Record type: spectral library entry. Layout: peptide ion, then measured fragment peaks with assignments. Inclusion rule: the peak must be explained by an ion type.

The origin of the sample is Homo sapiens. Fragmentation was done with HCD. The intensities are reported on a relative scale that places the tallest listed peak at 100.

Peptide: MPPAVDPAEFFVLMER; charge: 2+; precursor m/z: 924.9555
    104.053 : 44 "immonium M"
    120.081 : 18 "immonium F"
    141.103 : 4 "int. PA-CO"
    169.098 : 16 "int. PA"
    175.119 : 18 "y1"
    201.088 : 5 "int. AE"
    201.106 : 35 "a2"
    229.101 : 27 "b2"
    266.151 : 10 "int. PPA"
    268.166 : 7 "int. PAV"
    326.154 : 16 "b3"
    365.219 : 12 "int. PPAV"
    383.193 : 21 "int. PAVD"
    397.191 : 13 "b4"
    468.266 : 4 "a5"
    480.246 : 35 "int. PPAVD"
    496.261 : 17 "b5"
    548.286 : 3 "y4"
    611.285 : 13 "b6"
    810.905 : 7 "y14++"
    859.435 : 80 "y15++"
    941.492 : 8 "y7"
    1141.575 : 3 "y9"
    1238.626 : 100 "y10"
    1353.651 : 37 "y11"
    1452.720 : 10 "y12"
    1453.722 : 11 "y12 iso1"
    1523.753 : 8 "y13"
    1620.810 : 55 "y14"
ID confidence: 99%

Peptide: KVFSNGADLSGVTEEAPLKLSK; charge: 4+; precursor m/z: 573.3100
    120.081 : 34 "immonium F"
    129.066 : 8 "int. GA"
    129.102 : 100 "y1-H2O"
    130.086 : 8 "y1-NH3"
    147.112 : 14 "y1"
    157.097 : 7 "int. GV"
    173.128 : 6 "int. LS-CO"
    183.112 : 6 "int. LS-H2O"
    201.123 : 31 "int. LS"
    203.102 : 15 "int. TE-CO"
    213.086 : 6 "int. TE-H2O"
    216.134 : 6 "y2-H2O"
    226.118 : 8 "int. SGV-H2O"
    228.170 : 6 "b2"
    229.118 : 7 "int. DL"
    231.097 : 23 "int. TE"
    234.144 : 16 "y2"
    240.134 : 8 "int. LSG-H2O"
    244.129 : 12 "int. SGV"
    258.143 : 7 "int. LSG"
    339.238 : 16 "int. PLK"
    343.233 : 7 "y6++"
    345.177 : 6 "int. SGVT"
    347.227 : 11 "y3"
    360.139 : 12 "int. TEE"
    375.238 : 9 "b3"
    444.259 : 5 "b4-H2O"
    452.322 : 7 "int. PLKL"
    475.323 : 9 "y4"
    498.788 : 7 "y9-H2O++"
    507.795 : 5 "y9++"
    558.318 : 34 "y10++"
    607.852 : 6 "y11++"
    616.307 : 9 "b6-NH3"
    633.334 : 20 "b6"
    636.363 : 17 "y12++"
    679.878 : 23 "y13++"
    685.458 : 42 "y6"
    687.345 : 5 "b7-NH3"
    704.374 : 7 "b7"
    756.495 : 23 "y7"
    793.934 : 5 "y15++"
    802.371 : 11 "b8-NH3"
    819.397 : 58 "b8"
    885.540 : 23 "y8"
    932.484 : 7 "b9"
    1014.580 : 14 "y9"
    1115.628 : 24 "y10"
ID confidence: 90%

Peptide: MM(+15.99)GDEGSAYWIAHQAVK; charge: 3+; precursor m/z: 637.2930
    101.071 : 5 "immonium Q"
    102.055 : 12 "immonium E"
    104.053 : 39 "immonium M"
    110.072 : 36 "immonium H"
    129.103 : 41 "y1-H2O"
    130.087 : 24 "y1-NH3"
    136.076 : 94 "immonium Y"
    147.113 : 34 "y1"
    159.092 : 100 "immonium W"
    173.055 : 10 "int. GD"
    205.064 : 10 "int. M(+15.99)G"
    209.104 : 9 "int. AH"
    215.085 : 22 "b2-CH4SO"
    246.180 : 10 "y2"
    279.083 : 24 "b2"
    291.671 : 8 "y5++"
    302.097 : 9 "int. GDE"
    317.218 : 12 "y3"
    320.090 : 10 "int. M(+15.99)GD"
    337.162 : 11 "int. AHQ"
    350.149 : 8 "int. YW"
    383.732 : 8 "y7++"
    428.252 : 11 "y4-NH3"
    445.277 : 24 "y4"
    476.771 : 14 "y8++"
    582.339 : 36 "y5"
    615.957 : 5 "prec-CH4SO+++"
    653.375 : 79 "y6"
    665.855 : 19 "y12++"
    730.371 : 17 "y13++"
    731.262 : 9 "b8-CH4SO"
    766.462 : 55 "y7"
    795.258 : 8 "b8"
    816.394 : 41 "y15++"
    889.906 : 8 "y16++"
    890.412 : 12 "y16++ iso1"
    894.327 : 8 "b9-CH4SO"
    952.535 : 43 "y8"
    1115.595 : 13 "y9"
    1186.624 : 7 "y10"
ID confidence: 90%
Runners-up: M(+15.99)MGDEGSAYWIAHQAVK (10%)

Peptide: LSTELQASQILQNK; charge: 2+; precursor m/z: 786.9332
    101.072 : 15 "immonium Q"
    129.103 : 46 "y1-H2O"
    130.087 : 13 "y1-NH3"
    147.113 : 25 "y1"
    171.077 : 12 "int. ST-H2O"
    173.129 : 25 "a2"
    189.087 : 9 "int. ST"
    201.124 : 28 "b2"
    203.103 : 12 "int. TE-CO"
    213.088 : 13 "int. TE-H2O"
    215.140 : 16 "int. EL-CO"
    216.098 : 10 "int. SQ"
    231.098 : 33 "int. TE"
    242.150 : 27 "int. LQ"
    243.134 : 10 "int. EL"
    244.129 : 11 "y2-NH3"
    261.156 : 46 "y2"
    284.161 : 33 "b3-H2O"
    300.119 : 16 "int. STE-H2O"
    318.130 : 23 "int. STE"
    326.172 : 9 "int. TEL-H2O"
    344.182 : 11 "int. TEL"
    371.205 : 19 "y3-H2O"
    372.188 : 28 "y3-NH3"
    389.215 : 39 "y3"
    400.220 : 9 "int. LQAS"
    403.220 : 13 "a4"
    413.204 : 31 "b4-H2O"
    431.215 : 45 "b4"
    502.299 : 60 "y4"
    516.304 : 11 "a5"
    544.299 : 10 "b5"
    615.384 : 23 "y5"
    672.354 : 10 "b6"
    830.475 : 65 "y7"
    901.511 : 100 "y8"
    1012.548 : 35 "y9-NH3"
    1029.570 : 80 "y9"
    1142.655 : 49 "y10"
    1271.704 : 16 "y11"
ID confidence: 99%

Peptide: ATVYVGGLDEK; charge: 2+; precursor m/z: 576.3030
    129.103 : 1 "y1-H2O"
    136.076 : 7 "immonium Y"
    145.098 : 8 "a2"
    147.113 : 2 "y1"
    155.082 : 4 "b2-H2O"
    173.093 : 17 "b2"
    173.129 : 2 "int. TV-CO"
    201.124 : 3 "int. TV"
    235.145 : 13 "int. VY-CO"
    254.151 : 47 "b3-H2O"
    258.145 : 3 "y2-H2O"
    263.140 : 15 "int. VY"
    272.161 : 12 "b3"
    276.156 : 7 "y2"
    362.209 : 3 "int. VYV"
    364.188 : 1 "int. TVY"
    391.183 : 5 "y3"
    407.232 : 10 "a4"
    417.215 : 4 "b4-H2O"
    435.225 : 14 "b4"
    440.726 : 3 "y8++"
    490.261 : 10 "y9++"
    504.266 : 1 "y4"
    506.301 : 4 "a5"
    516.285 : 8 "b5-H2O"
    534.295 : 5 "b5"
    561.288 : 10 "y5"
    567.297 : 10 "prec-H2O++"
    567.791 : 1 "prec-NH3++"
    573.305 : 1 "b6-H2O"
    618.311 : 82 "y6"
    717.380 : 73 "y7"
    862.440 : 1 "y8-H2O"
    880.444 : 100 "y8"
    979.511 : 34 "y9"
ID confidence: 99%

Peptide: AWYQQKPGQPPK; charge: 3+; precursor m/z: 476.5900
    129.102 : 100 "y1-H2O"
    130.086 : 7 "y1-NH3"
    136.075 : 91 "immonium Y"
    147.112 : 10 "y1"
    159.091 : 21 "immonium W"
    226.154 : 5 "y2-H2O"
    230.128 : 70 "a2"
    244.165 : 23 "y2"
    258.123 : 50 "b2"
    283.139 : 7 "int. PGQ"
    323.207 : 8 "y3-H2O"
    341.217 : 74 "y3"
    380.193 : 5 "int. PGQP"
    482.273 : 5 "int. QQKP"
    585.816 : 25 "y10++"
    623.350 : 52 "y6"
    751.447 : 9 "y7"
    862.483 : 10 "y8-NH3"
    879.500 : 8 "y8"
ID confidence: 90%